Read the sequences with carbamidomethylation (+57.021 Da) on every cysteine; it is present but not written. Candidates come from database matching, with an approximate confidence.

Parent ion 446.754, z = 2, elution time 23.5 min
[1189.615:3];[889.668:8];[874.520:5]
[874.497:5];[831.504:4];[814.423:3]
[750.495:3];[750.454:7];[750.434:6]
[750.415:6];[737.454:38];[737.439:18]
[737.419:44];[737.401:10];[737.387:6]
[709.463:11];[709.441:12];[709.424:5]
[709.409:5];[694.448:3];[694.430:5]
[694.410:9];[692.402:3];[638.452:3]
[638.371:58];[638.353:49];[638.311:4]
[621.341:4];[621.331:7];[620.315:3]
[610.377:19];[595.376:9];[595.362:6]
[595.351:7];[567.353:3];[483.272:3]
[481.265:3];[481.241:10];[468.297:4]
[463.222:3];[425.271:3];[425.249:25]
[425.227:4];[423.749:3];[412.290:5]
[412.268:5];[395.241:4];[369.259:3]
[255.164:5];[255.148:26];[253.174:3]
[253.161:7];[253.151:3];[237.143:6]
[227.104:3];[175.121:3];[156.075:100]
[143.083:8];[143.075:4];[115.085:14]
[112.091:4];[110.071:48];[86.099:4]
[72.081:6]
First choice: [Carbamyl]-VLRPEVH 90%
Mods: carbamylation on the N-terminus
Molecular formula: C39H65N13O11
Theoretical neutral mass: 891.4927 Da
Matched intensity: 50%
Backbone bonds with an ion: 5 of 6
Source protein: Small ribosomal subunit protein bS6 (rpsF, A0A2U8NPM4)
Organism: Streptomyces globisporus
Order not fixed by the main ion series: L2-R3
Annotated peaks:
[1189.615:3] "none";[889.668:8] "none";[874.520:5] "none"
[874.497:5] "none";[831.504:4] "none";[814.423:3] "none"
[750.495:3] "none";[750.454:7] "none";[750.434:6] "y6"
[750.415:6] "none";[737.454:38] "none";[737.439:18] "b6"
[737.419:44] "none";[737.401:10] "none";[737.387:6] "none"
[709.463:11] "none";[709.441:12] "a6";[709.424:5] "none"
[709.409:5] "none";[694.448:3] "none";[694.430:5] "none"
[694.410:9] "none";[692.402:3] "none";[638.452:3] "none"
[638.371:58] "b5";[638.353:49] "none";[638.311:4] "none"
[621.341:4] "none";[621.331:7] "b5-NH3";[620.315:3] "y5-NH3"
[610.377:19] "a5";[595.376:9] "none";[595.362:6] "none"
[595.351:7] "none";[567.353:3] "none";[483.272:3] "none"
[481.265:3] "none";[481.241:10] "y4";[468.297:4] "none"
[463.222:3] "none";[425.271:3] "none";[425.249:25] "none"
[425.227:4] "none";[423.749:3] "none";[412.290:5] "none"
[412.268:5] "b3";[395.241:4] "b3-NH3";[369.259:3] "none"
[255.164:5] "b4^2+";[255.148:26] "y2";[253.174:3] "none"
[253.161:7] "none";[253.151:3] "none";[237.143:6] "none"
[227.104:3] "internal PE";[175.121:3] "none";[156.075:100] "y1"
[143.083:8] "b1";[143.075:4] "none";[115.085:14] "a1"
[112.091:4] "none";[110.071:48] "imm(H)";[86.099:4] "imm(L/I)"
[72.081:6] "imm(V)"

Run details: Organism of origin: Streptomyces globisporus. Mycelium sonicated in ammonium bicarbonate, TCA/acetone precipitation, reduction, alkylation, trypsin/Lys-C digestion; microflow C18 LC (90 min gradient) on TripleTOF 5600, positive ESI, data-dependent acquisition. Sample details: strain: M1 (rhizosphere isolate); material: mycelium (intracellular proteins); time: 3 days; extract: tryptic/Lys-C peptides of TCA-precipitated protein. Cleaved with trypsin. The mass spectrometer was TripleTOF 5600.